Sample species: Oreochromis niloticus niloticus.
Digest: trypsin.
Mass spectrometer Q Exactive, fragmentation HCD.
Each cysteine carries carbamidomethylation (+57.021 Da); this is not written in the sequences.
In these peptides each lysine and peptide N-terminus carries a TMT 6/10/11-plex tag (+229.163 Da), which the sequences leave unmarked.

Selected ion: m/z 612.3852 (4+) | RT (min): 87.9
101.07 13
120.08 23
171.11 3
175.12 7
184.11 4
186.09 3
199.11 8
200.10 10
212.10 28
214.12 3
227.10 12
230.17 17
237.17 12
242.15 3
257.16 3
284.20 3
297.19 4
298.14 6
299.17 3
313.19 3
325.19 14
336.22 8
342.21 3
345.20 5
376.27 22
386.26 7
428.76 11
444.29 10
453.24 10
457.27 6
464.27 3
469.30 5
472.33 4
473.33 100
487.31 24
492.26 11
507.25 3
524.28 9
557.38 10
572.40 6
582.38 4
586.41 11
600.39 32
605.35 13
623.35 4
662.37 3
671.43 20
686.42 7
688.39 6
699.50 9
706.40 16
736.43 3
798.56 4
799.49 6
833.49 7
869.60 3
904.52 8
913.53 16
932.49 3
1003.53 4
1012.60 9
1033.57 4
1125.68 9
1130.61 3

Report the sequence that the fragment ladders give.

At charge 4+, a precursor m/z of 612.3852 gives a neutral mass of 2445.512 Da.

y series, read from the C-terminus, beginning at water plus a proton (19.018):
y1 376.27: +357.25 = K(+229.16)
y2 473.33: +97.06 = P
y3 586.41: +113.08 = L/I
y4 699.50: +113.09 = L/I
y5 798.56: +99.06 = V
y6 869.60: +71.04 = A
MH+ - last y ion: 1576.92 = a stretch of undetermined residues

Series: b; read from: N-terminus; start: a proton (1.007):
b(n) 386.26: +385.25 = maybe R, or G + V, after taking off the terminal +229.16; order not shown
b(n) 487.31: +101.05 = T
b(n) 600.39: +113.08 = L/I
b(n) 671.43: +71.04 = A
b(n) 799.49: +128.06 = Q
b(n) 913.53: +114.04 = maybe N, or G + G
b(n) 1012.60: +99.07 = V
b(n) 1125.68: +113.08 = L/I

Joining the ladders at b 1125.68 and y 869.60: 452.25 = a stretch of undetermined residues

Partial sequence: {385.25}TLAQ{114.04}VL{452.25}AVLLPK. L stands for leucine or isoleucine, which have the same mass.

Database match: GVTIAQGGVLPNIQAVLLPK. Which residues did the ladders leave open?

385.25 Da is [TMT6plex]-GV, whose residues add up to 385.253.
114.04 Da is GG, whose residues add up to 114.043.
452.25 Da is PNIQ, whose residues add up to 452.238.
Total: 2445.509 Da calculated, 2445.512 Da from the precursor.

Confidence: confident
Ion assignments:
mz,ion
101.07,imm Q
171.11,internal-AV
184.11,internal-PN-CO
186.09,internal-QG
200.10,internal-AQ
212.10,internal-PN
214.12,internal-GGV
230.17,cleaved tag
237.17,y2++
242.15,internal-IQ
284.20,internal-AVL
299.17,internal-QAV
313.19,internal-IAQ
325.19,internal-LPN
376.27,y1
386.26,b2
453.24,internal-PNIQ
469.30,b3-H2O
473.33,y2
487.31,b3
524.28,internal-PNIQA
572.40,a4
582.38,b4-H2O
586.41,y3
600.39,b4
623.35,internal-PNIQAV
671.43,b5
699.50,y4
798.56,y5
799.49,b6
869.60,y6
913.53,b8
1012.60,b9
1125.68,b10